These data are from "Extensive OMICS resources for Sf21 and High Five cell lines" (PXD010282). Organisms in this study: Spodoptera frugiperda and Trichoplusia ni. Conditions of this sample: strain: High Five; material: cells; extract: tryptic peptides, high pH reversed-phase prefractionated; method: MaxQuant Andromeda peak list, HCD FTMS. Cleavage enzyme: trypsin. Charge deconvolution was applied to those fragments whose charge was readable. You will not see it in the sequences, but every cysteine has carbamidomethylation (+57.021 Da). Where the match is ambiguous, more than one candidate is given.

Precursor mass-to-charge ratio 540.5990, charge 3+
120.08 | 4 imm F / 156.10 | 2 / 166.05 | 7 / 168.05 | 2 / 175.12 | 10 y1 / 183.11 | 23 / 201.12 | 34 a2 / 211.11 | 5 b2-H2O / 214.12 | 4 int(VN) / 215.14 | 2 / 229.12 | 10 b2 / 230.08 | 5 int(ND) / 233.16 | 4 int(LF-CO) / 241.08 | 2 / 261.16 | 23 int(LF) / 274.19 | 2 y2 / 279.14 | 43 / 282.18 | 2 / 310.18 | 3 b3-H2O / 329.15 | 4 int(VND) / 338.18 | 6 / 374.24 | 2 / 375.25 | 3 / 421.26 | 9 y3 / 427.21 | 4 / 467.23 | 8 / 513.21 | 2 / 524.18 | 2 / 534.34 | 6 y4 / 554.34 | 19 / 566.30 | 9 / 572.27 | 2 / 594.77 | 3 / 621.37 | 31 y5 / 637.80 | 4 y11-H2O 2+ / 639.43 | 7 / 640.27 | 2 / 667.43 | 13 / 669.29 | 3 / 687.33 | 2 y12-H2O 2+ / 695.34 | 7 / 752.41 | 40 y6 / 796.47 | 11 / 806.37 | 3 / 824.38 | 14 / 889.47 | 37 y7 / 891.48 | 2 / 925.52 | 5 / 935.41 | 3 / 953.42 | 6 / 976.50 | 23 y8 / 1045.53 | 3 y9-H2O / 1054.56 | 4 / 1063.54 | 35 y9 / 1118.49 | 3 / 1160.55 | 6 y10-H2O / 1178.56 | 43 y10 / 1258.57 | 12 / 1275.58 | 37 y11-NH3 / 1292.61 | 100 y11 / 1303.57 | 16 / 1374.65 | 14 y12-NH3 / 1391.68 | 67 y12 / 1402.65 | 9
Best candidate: EVVNDSSHMSLFVR
ID confidence: secure
Other candidates: none
Modified residues: none
Elemental formula: C69H110N20O23S
Monoisotopic mass: 1618.7773 Da
Precursor mass error: -1.3 ppm
Matched intensity: 68%
From protein: Exosome complex component 10 homolog (LOC113502926, A0A7E5WIJ7)
Taxon: Trichoplusia ni
Order not shown by the fragments: E1-V2